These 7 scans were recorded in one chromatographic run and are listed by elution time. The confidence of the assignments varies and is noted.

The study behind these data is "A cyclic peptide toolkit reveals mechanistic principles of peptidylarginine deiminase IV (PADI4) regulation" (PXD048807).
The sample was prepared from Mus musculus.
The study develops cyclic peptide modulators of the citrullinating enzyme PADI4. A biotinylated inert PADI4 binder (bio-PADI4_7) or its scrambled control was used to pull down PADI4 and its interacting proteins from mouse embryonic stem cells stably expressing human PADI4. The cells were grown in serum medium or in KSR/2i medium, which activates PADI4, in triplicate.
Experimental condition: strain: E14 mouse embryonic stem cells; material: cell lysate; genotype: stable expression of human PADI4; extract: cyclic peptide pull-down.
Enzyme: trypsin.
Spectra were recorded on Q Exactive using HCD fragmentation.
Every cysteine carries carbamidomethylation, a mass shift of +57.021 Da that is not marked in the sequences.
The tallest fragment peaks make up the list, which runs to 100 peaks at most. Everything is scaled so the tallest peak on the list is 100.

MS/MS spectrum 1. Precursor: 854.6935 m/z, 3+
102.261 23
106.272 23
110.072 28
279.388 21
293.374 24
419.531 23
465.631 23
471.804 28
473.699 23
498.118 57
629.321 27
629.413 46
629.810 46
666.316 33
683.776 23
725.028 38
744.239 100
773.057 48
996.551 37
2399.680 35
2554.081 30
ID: unassigned

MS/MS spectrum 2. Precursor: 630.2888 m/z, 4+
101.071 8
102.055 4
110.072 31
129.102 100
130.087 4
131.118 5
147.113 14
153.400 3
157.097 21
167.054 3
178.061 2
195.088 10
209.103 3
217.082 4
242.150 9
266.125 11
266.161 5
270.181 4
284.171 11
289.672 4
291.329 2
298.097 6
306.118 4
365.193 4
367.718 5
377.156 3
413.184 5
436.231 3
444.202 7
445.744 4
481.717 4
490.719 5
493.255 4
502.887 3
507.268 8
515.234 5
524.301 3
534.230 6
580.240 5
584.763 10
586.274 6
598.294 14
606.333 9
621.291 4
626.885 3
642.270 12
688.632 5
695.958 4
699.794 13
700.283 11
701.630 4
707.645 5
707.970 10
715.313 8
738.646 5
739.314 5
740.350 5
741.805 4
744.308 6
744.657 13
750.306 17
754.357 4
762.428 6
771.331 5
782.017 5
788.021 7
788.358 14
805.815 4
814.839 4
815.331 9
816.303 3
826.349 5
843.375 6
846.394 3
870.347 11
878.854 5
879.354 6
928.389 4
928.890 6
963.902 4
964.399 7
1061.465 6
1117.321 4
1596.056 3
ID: no reliable match

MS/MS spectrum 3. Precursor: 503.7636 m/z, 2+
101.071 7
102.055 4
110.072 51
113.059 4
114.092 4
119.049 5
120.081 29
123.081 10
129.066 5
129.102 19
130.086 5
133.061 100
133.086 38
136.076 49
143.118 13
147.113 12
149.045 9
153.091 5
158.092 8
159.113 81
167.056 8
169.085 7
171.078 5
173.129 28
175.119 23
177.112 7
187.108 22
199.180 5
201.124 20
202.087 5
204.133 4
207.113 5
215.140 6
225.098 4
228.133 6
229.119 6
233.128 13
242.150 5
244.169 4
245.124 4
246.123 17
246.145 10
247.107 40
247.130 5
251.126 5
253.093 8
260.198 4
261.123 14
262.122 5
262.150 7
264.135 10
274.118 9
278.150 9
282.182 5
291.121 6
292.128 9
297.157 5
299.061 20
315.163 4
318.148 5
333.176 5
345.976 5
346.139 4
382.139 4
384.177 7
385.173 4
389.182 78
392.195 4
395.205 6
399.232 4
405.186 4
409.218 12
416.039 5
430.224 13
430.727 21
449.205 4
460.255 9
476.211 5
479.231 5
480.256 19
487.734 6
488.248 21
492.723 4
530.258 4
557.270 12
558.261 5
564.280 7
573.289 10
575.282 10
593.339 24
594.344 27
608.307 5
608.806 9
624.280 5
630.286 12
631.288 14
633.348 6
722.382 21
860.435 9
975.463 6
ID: no confident match

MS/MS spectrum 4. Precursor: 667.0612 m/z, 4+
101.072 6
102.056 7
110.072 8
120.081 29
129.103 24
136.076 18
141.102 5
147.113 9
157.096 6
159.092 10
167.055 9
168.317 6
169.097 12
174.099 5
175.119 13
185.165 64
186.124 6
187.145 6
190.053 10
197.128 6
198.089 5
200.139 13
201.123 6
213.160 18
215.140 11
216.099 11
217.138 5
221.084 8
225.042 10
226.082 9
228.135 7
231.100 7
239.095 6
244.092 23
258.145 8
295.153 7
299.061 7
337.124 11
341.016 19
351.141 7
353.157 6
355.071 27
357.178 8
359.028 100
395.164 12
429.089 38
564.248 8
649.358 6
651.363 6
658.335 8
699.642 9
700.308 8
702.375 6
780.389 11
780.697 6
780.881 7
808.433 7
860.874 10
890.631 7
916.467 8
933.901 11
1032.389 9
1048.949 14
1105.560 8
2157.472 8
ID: no peptide assigned

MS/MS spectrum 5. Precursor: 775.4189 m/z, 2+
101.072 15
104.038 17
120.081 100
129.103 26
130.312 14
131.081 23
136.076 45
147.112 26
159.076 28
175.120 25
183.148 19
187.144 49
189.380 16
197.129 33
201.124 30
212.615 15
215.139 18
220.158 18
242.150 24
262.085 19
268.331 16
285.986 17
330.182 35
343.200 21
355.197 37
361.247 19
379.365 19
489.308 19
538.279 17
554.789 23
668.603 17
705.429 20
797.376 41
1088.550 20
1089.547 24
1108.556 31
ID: no reliable match

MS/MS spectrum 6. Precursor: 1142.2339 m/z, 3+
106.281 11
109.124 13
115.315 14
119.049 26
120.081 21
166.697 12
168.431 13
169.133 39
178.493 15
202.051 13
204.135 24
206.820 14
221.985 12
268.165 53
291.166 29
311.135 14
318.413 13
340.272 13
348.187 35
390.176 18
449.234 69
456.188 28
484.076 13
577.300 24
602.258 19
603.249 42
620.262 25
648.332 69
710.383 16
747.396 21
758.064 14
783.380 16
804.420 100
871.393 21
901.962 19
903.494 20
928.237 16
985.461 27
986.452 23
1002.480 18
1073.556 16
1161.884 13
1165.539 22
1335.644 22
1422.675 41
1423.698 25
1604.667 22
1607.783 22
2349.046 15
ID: no confident match

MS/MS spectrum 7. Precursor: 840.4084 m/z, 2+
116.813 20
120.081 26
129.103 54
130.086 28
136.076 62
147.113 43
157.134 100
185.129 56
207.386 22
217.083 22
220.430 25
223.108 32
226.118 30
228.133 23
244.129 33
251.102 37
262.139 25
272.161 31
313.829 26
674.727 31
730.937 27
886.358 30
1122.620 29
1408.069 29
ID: not identified